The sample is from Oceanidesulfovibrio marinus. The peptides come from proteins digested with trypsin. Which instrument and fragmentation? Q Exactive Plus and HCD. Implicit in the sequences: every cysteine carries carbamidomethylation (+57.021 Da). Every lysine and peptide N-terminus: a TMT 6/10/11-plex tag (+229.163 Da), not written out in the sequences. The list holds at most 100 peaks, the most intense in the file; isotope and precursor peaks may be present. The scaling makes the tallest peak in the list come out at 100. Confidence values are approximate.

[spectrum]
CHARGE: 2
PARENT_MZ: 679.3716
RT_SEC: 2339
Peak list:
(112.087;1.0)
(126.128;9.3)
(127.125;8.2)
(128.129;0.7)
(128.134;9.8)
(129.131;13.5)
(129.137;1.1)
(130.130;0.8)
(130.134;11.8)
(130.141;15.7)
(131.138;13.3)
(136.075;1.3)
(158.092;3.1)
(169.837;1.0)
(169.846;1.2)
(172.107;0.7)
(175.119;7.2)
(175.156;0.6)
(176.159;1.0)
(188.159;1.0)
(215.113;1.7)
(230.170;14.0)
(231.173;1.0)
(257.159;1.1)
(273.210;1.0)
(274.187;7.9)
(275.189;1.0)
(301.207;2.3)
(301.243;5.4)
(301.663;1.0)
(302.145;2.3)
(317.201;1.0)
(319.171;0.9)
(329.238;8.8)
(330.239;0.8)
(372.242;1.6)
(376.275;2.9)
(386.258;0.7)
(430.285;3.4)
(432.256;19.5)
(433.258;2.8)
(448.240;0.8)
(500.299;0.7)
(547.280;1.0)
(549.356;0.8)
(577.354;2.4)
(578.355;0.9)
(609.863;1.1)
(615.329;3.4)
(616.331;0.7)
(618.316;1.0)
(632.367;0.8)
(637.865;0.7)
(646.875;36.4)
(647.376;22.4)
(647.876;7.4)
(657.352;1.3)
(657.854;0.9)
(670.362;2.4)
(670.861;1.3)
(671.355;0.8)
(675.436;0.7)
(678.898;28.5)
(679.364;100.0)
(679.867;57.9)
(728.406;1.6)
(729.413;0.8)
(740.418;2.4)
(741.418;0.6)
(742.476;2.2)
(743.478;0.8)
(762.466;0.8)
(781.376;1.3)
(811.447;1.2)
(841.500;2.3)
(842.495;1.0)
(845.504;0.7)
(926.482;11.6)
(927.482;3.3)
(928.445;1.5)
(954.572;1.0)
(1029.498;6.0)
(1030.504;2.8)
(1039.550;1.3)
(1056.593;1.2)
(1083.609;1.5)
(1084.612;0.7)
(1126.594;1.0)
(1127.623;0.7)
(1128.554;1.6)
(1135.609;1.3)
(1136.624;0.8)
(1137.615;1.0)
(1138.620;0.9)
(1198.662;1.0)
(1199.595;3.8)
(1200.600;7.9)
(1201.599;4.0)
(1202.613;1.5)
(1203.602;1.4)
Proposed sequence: VTFYADLSGR
Probability: 0.99
Elemental formula: C59[13C]4H97N14[15N]O18; Error: +3.4 ppm; Share of listed intensity explained: 67%; Organism: Oceanidesulfovibrio marinus; Residues whose order the peaks leave open: none
Explained peaks: 679.364 -> precursor^2, 679.867 -> precursor^2 M+1, 432.256 -> y4, 130.141 -> tag reporter, 230.170 -> intact tag, 129.131 -> tag reporter, 131.138 -> tag reporter, 130.134 -> tag reporter, 926.482 -> b6, 128.134 -> tag reporter, 126.128 -> tag reporter, 329.238 -> b1, 127.125 -> tag reporter, 175.119 -> y1, 1029.498 -> y9, 301.243 -> a1, 430.285 -> b2, 927.482 -> b6 M+1, 158.092 -> y1-17, 1030.504 -> y9 M+1, 433.258 -> y4 M+1, 577.354 -> b3, 740.418 -> b4, 670.362 -> precursor-18^2, 302.145 -> y3-17, 215.113 -> y2-17, 928.445 -> y8, 781.376 -> y7, 670.861 -> precursor-18^2 M+1, 1039.550 -> b7, 136.075 -> Y immonium, 811.447 -> b5, 129.137 -> tag reporter, 112.087 -> R-17 immonium, 231.173 -> intact tag M+1, 618.316 -> y6, 547.280 -> y5, 1126.594 -> b8, 319.171 -> y3, 578.355 -> b3 M+1, 130.130 -> tag reporter, 330.239 -> b1 M+1, 549.356 -> a3, 128.129 -> tag reporter, 741.418 -> b4 M+1